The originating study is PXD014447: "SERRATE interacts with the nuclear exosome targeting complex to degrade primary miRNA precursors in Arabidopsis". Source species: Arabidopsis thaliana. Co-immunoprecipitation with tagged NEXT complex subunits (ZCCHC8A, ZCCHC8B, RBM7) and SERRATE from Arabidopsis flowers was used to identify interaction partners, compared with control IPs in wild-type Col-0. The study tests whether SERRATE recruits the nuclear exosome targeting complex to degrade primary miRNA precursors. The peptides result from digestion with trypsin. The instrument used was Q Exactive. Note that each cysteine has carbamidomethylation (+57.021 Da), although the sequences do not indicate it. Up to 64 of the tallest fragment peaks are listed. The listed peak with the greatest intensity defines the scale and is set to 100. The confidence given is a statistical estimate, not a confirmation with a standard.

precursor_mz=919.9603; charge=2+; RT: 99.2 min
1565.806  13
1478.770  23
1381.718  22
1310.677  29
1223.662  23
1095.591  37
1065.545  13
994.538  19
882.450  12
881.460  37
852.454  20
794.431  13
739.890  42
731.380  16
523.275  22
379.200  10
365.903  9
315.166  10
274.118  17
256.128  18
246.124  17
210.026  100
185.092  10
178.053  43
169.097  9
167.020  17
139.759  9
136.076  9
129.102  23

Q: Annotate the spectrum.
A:
y1-H2O 129.102
PA internal 169.097
SP internal 185.092
a2 246.124
SPA internal 256.128
b2 274.118
y5 523.275
y15-NH3^2+ 731.380
y15^2+ 739.890
y8 794.431
y9 881.460
y10 994.538
y11 1095.591
y12 1223.662
y13 1310.677
y14 1381.718
y15 1478.770
y16 1565.806

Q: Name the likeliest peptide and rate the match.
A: SWSPASQTLSTAVSTSTK
Confidence in the match: very high, 99%